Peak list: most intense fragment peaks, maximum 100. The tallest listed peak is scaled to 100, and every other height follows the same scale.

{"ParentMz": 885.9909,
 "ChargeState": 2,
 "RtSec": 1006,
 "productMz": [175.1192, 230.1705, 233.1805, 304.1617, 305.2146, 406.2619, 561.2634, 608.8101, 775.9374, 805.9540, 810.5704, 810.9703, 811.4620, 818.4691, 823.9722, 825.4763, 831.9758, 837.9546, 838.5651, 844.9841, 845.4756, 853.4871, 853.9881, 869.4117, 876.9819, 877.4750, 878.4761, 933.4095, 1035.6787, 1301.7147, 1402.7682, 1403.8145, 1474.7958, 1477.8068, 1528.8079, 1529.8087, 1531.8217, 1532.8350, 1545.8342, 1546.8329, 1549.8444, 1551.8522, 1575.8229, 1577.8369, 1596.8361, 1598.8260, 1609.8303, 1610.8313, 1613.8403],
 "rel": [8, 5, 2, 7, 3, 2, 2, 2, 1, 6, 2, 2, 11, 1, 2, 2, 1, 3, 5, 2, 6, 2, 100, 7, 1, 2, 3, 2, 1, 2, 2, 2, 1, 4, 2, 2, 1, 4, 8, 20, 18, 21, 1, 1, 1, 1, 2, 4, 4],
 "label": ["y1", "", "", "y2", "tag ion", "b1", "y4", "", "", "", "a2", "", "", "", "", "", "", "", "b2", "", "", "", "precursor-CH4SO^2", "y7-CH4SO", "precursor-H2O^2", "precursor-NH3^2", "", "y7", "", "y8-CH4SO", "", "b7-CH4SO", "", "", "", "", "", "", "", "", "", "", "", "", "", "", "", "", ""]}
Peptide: (+304.21)-TK(+304.21)PQM(+15.99)QEER
Assignment confidence: 0.90
Mods: a TMTpro tag on the N-terminus, a TMTpro tag on K2 and oxidation on M5 | Molecular formula: C62[13C]14H129N17[15N]4O24S | Calculated monoisotopic mass: 1769.9591 Da | Precursor error: +4.6 ppm | Share of listed intensity explained: 50% | Protein: U5 small nuclear ribonucleoprotein 200 kDa helicase (SNRNP200, O75643) | Measured neutral mass: 1769.967 Da

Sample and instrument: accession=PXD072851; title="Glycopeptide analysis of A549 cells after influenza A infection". Proteins were proteolysed with trypsin. The fragments were produced by HCD.